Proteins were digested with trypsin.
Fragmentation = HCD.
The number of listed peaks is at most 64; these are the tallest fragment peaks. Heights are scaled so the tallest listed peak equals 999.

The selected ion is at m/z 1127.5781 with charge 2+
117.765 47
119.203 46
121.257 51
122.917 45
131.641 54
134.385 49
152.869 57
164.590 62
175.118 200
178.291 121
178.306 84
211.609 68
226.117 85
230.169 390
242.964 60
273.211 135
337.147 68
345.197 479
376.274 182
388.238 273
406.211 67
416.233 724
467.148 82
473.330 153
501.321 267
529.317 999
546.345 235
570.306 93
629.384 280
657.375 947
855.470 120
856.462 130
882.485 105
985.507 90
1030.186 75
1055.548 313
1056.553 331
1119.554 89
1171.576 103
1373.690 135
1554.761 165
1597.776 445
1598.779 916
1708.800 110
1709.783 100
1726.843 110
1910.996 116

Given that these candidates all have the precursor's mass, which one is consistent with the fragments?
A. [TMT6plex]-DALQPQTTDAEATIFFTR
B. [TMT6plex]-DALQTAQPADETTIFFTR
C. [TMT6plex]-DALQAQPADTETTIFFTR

A: [TMT6plex]-DALQPQTTDAEATIFFTR. Matched ions (b and y): 10 for A, 7 for B and 8 for C.

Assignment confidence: 99%
Interpreted peaks:
* 175.12 = y1
* 226.12 = int. QP
* 230.17 = whole tag
* 345.20 = b1
* 388.24 = a2
* 406.21 = y3-NH3
* 416.23 = b2
* 501.32 = a3
* 529.32 = b3
* 570.31 = y4
* 629.38 = a4
* 657.38 = b4
* 855.47 = y7
* 882.49 = b6
* 1055.55 = y9
* 1056.55 = y9 13C
* 1597.78 = y14
* 1708.80 = y15-NH3